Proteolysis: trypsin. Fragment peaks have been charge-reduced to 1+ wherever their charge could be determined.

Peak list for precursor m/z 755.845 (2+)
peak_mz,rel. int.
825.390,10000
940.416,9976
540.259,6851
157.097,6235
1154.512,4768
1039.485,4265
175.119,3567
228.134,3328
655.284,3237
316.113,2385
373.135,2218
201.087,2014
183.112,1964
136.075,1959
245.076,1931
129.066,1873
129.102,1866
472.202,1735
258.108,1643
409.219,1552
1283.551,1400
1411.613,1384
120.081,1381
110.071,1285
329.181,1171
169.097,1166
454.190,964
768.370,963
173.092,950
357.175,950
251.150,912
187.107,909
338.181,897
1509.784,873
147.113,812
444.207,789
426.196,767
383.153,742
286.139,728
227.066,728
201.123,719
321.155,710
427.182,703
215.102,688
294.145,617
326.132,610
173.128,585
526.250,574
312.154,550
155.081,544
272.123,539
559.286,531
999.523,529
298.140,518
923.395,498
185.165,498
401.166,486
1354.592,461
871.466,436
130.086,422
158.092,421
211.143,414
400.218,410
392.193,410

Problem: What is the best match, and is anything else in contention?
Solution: VGAEDVDGIDMAYR
How sure: confident

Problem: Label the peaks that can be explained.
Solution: 129.066 -> internal GA; 129.102 -> a2; 136.075 -> Y immonium; 157.097 -> b2; 158.092 -> y1-NH3; 173.092 -> internal AE-CO; 175.119 -> y1; 187.107 -> internal DV-CO; 201.087 -> internal AE; 215.102 -> internal DV; 227.066 -> internal ED-H2O; 228.134 -> b3; 245.076 -> internal ED; 258.108 -> internal GAE; 272.123 -> internal VDG; 286.139 -> internal DGI; 316.113 -> internal AED; 321.155 -> y2-NH3; 329.181 -> a4; 338.181 -> y2; 357.175 -> b4; 373.135 -> internal GAED; 392.193 -> y3-NH3; 401.166 -> internal DGID; 409.219 -> y3; 444.207 -> a5; 454.190 -> b5-H2O; 472.202 -> b5; 540.259 -> y4; 655.284 -> y5; 768.370 -> y6; 825.390 -> y7; 923.395 -> y8-NH3; 940.416 -> y8; 1039.485 -> y9; 1154.512 -> y10; 1283.551 -> y11; 1354.592 -> y12; 1411.613 -> y13

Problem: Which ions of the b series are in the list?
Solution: b2, b3, b4 and b5.

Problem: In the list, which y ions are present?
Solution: y1, y2, y3, y4, y5, y6, y7, y8, y9, y10, y11, y12 and y13.

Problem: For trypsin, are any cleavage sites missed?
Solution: None.